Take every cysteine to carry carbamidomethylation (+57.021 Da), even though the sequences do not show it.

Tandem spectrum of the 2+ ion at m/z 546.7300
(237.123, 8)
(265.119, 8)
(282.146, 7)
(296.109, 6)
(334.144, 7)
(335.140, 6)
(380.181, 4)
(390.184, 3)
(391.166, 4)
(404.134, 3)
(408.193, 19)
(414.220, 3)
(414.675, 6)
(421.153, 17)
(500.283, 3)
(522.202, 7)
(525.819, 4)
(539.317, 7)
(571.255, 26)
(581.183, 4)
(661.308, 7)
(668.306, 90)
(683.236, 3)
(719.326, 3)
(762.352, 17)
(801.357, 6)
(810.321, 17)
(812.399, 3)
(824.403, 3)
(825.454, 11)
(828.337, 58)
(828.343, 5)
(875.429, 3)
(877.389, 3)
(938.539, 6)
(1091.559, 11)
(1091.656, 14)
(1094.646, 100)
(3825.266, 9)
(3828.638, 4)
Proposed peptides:
#1 TYCPYCTK, probability 99%
Elemental formula: C47H69N11O15S2 | Monoisotopic mass: 1091.4416 Da | Error: +3.5 ppm | Matched intensity: 51% | Cleavages seen: 4 of 7 | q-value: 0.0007 | Observed mass: 1091.445 Da
Assigned peaks:
| m/z | ion |
|---|---|
| 668.31 | y5+ |
| 828.34 | y6+ |
| 571.26 | y4+ |
| 408.19 | y3+ |
| 421.15 | internal-YCP |
| 810.32 | y6-H2O+ |
| 237.12 | a2+ |
| 265.12 | b2+ |
| 522.20 | b4+ |
| 414.68 | y6++ |
| 581.18 | internal-CPYC |
| 391.17 | y3-NH3+ |
| 390.18 | y3-H2O+ |

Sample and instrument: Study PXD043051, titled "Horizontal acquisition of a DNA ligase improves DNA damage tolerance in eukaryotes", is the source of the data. Species of origin: Adineta vaga. Sample conditions: material: whole animal soluble protein extract. The enzyme used for digestion was trypsin. Spectrometer: timsTOF Pro.